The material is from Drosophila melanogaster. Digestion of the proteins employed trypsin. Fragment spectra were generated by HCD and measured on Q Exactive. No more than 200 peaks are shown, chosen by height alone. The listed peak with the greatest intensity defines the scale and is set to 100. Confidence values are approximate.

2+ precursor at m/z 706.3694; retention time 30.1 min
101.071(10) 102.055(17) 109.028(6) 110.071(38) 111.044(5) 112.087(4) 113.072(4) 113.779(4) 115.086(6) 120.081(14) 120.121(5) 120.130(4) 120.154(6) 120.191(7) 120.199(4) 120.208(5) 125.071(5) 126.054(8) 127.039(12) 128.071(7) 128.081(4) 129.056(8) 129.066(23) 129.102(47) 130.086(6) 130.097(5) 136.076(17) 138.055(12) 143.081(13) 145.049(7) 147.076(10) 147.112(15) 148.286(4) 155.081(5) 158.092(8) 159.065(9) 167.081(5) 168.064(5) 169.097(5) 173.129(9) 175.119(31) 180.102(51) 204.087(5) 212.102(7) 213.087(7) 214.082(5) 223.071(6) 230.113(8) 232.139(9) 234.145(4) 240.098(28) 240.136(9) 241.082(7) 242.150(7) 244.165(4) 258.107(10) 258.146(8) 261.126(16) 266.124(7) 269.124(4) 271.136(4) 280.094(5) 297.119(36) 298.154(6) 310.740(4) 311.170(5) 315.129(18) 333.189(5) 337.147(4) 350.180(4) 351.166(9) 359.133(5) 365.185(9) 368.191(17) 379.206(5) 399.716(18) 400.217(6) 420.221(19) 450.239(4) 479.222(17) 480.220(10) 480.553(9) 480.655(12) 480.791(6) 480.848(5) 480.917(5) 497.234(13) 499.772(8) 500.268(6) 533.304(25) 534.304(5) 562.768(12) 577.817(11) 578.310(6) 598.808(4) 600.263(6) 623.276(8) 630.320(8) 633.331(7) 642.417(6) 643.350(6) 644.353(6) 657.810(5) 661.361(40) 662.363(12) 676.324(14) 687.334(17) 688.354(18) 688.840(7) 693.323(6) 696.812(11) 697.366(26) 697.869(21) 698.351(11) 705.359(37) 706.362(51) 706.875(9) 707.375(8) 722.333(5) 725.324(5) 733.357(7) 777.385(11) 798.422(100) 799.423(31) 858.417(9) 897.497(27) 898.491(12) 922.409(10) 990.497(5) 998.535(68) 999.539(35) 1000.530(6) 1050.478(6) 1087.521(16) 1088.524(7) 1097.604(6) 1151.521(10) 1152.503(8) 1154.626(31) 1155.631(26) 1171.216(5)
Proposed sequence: EQGVTVHQLSTGR [confident]
Mods: none | Molecular formula: C58H98N20O21 | Theoretical neutral mass: 1410.7215 Da | Mass error: +1.9 ppm | Precursor neutral mass: 1410.724 Da
Assigned peaks: imm(Q) at 101.071, a1 at 102.055, imm(H) at 110.071, imm(R-NH3) at 112.087, y1-NH3 at 158.092, y1 at 175.119, a2 at 230.113, y2 at 232.139, b2-H2O at 240.098, int GVT-H2O at 240.136, b2-NH3 at 241.082, int QL at 242.150, b2 at 258.107, int GVT at 258.146, int HQ at 266.124, b3-H2O at 297.119, b3 at 315.129, y3 at 333.189, int HQL at 379.206, y7(2+) at 399.716, y7(2+) 13C at 400.217, y4 at 420.221, b5-H2O at 497.234, y9(2+) at 499.772, y5 at 533.304, y5 13C at 534.304, y11(2+) at 577.817, y12-NH3(2+) at 633.331, y6-H2O at 643.350, y6 at 661.361, y6 13C at 662.363, precursor-H2O(2+) at 697.366, precursor-H2O(2+) 13C at 697.869, b7-H2O at 733.357, y7 at 798.422, y7 13C at 799.423, y8 at 897.497, y9 at 998.535, y9 13C at 999.539, y10 at 1097.604, y11 at 1154.626, y11 13C at 1155.631